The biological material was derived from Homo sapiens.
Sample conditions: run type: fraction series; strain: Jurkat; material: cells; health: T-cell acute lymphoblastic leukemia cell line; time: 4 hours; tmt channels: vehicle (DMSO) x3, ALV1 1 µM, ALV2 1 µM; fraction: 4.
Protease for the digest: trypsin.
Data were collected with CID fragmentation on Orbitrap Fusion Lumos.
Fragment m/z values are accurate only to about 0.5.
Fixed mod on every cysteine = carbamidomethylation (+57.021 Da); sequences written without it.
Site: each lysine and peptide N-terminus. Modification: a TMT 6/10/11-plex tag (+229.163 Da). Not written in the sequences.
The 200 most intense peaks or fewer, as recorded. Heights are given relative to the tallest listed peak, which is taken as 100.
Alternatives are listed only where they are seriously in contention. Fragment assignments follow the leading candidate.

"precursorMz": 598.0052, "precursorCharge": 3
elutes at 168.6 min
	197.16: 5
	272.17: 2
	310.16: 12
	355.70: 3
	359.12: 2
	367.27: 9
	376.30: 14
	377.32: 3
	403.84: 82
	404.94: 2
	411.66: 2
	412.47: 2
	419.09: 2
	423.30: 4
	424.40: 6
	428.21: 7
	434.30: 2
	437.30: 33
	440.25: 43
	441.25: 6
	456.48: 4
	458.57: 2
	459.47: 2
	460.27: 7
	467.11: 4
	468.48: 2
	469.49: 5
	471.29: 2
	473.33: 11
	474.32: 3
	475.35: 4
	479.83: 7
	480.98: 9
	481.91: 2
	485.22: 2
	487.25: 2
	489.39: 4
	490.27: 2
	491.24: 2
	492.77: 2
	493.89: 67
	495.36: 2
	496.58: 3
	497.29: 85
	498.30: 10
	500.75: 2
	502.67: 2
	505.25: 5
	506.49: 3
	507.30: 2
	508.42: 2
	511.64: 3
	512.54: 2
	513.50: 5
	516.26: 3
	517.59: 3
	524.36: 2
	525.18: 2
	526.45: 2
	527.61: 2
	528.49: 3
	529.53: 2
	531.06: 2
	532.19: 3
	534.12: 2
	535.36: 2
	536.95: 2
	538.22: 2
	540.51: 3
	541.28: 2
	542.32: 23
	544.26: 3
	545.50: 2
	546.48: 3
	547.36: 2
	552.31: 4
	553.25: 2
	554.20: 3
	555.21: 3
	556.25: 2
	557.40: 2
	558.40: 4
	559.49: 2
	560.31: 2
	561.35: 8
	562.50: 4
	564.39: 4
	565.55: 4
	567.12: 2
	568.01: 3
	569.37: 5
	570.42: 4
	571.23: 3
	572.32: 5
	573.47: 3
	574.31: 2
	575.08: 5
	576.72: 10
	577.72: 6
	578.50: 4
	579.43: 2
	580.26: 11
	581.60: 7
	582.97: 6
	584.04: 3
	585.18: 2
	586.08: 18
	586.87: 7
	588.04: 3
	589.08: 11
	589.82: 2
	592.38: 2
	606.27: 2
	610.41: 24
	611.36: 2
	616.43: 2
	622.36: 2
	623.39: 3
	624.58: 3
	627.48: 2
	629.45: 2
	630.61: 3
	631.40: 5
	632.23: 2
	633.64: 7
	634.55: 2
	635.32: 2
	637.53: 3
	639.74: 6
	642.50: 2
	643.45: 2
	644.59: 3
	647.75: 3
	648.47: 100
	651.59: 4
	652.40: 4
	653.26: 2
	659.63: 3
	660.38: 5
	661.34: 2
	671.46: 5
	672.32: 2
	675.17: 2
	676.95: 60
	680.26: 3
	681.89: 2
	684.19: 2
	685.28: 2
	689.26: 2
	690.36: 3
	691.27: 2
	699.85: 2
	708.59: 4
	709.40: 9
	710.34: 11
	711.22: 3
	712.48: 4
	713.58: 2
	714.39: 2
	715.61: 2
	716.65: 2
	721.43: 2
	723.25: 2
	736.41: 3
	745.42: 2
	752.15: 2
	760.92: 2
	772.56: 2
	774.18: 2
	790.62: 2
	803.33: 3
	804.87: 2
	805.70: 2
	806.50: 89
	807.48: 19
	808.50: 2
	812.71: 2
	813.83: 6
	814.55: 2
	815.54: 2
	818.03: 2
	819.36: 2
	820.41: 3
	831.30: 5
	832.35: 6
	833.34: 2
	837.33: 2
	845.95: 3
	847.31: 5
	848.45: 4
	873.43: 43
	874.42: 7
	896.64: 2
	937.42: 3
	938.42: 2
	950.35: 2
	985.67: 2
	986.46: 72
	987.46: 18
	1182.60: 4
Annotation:
ion	m/z
y_8 2+	403.84
b_5 2+	437.30
y_4	440.25
y_4 13C	441.25
b_6 2+	493.89
y_5	497.29
y_5 13C	498.30
b_7 2+ or y_10 2+	542.32
y_6	610.41
y_6 13C	611.36
b_9 2+	648.47
b_10 2+	676.95
y_7	709.40
b_4	710.34
b_4 13C	711.22
y_8	806.50
y_8 13C	807.48
b_5	873.43
b_5 13C	874.42
b_6	986.46
b_6 13C	987.46
b_8	1182.60
Best candidate: M[Oxidation]GIYYIPVLGPAPR - almost certain, 99%
Chemical formula: C82[13C]4H135N18[15N]O20S
Theoretical neutral mass: 1790.9956 Da
Precursor error: -1.0 ppm
Share of listed intensity explained: 58%
Bond coverage: 7 of 13
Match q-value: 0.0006
Protein: Nucleolar protein 10 (NOL10, Q9BSC4)
Residues: 336-349
Residues whose order the peaks leave open: M1-Y4, P11-R14